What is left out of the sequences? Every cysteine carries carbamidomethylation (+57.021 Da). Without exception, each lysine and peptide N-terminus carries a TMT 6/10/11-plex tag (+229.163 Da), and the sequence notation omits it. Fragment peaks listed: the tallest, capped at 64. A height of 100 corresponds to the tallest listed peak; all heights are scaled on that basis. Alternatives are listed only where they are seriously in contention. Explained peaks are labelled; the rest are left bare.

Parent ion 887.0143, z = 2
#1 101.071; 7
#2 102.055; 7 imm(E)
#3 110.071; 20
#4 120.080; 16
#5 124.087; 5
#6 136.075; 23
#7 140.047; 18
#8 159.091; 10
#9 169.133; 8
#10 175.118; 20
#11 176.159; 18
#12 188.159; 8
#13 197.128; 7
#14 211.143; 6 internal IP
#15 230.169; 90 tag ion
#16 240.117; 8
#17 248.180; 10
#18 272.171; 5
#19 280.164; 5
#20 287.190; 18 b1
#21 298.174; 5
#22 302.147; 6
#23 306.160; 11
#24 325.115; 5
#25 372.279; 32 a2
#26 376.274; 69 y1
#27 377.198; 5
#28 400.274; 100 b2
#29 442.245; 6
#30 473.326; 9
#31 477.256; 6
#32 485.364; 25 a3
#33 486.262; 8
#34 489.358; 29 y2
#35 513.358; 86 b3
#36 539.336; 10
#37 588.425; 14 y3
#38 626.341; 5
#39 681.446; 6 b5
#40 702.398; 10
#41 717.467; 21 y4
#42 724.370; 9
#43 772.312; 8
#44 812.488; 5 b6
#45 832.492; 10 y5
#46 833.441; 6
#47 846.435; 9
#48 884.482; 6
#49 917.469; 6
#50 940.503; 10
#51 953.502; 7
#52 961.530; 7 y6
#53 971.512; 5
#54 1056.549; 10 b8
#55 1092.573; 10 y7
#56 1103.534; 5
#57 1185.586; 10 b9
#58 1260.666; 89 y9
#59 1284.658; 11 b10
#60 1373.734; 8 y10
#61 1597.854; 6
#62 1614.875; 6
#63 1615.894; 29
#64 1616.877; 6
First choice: GLIPAMQ(+0.98)DEVIK - 99%
Modifications: deamidation on Q7 | Elemental formula: C74[13C]8H139N15[15N]2O23S | Theoretical neutral mass: 1772.0160 Da | Bond coverage: 10 of 11 | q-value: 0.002 | Protein: EF-hand domain-containing protein (NEMVEDRAFT_v1g247152, A7SSK5) | Measured neutral mass: 1772.014 Da | Stretches of unproven order: P4-A5

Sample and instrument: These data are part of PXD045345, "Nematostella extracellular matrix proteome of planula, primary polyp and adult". Species: Nematostella vectensis. Sample conditions: material: decellularized mesoglea (extracellular matrix). The proteins were cleaved with trypsin. Tandem mass spectra were obtained on Q Exactive.